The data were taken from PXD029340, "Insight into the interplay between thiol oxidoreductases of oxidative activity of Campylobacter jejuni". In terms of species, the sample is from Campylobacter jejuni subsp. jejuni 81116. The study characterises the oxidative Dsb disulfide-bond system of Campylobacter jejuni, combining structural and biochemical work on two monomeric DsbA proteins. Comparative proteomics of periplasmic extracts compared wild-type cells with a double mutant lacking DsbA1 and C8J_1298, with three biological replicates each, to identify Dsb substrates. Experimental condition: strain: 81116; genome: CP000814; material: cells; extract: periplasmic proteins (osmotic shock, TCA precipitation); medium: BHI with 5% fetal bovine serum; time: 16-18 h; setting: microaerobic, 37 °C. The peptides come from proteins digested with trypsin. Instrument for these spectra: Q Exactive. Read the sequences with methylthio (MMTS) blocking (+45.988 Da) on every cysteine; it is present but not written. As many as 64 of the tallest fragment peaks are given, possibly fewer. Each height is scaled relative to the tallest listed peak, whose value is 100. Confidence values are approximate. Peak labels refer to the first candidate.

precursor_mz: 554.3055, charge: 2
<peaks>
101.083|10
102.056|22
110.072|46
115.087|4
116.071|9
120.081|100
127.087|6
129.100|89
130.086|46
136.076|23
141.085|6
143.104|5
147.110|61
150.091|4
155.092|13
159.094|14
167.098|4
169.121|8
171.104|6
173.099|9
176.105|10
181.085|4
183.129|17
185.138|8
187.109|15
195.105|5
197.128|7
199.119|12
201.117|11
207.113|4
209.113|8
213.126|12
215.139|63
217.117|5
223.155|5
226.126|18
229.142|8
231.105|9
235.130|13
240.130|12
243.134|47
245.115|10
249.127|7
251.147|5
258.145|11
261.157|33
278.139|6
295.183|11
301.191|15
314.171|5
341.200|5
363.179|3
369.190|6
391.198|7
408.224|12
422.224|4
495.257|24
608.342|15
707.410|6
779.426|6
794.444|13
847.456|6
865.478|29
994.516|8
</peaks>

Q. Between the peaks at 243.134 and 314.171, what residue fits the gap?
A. The gap is 71.037, which matches alanine (A), residue mass 71.037.

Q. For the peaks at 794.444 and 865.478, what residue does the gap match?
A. Gap of 71.034 observed, consistent with residue mass 71.037 for alanine (A).

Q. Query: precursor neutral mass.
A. It comes to 1106.596 Da, via (m/z − 1.00728) × 2.

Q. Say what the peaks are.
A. 261.157 = y2 +NK; 408.224 = y3 +F; 495.257 = y4 +S; 608.342 = y5 +L; 707.410 = y6 +V; 794.444 = y7 +S; 865.478 = y8 +A; 994.516 = y9 +E; 243.134 = b2 +LE; 314.171 = b3 +A; 847.456 = b8; 130.086 = y1-NH3; 391.198 = y3-NH3; 215.139 = a2; 187.109 = int. SV; 258.145 = int. ASV; 102.056 = E immonium; 120.081 = F immonium

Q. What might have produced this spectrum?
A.
#1 LEASVLSFNK 99%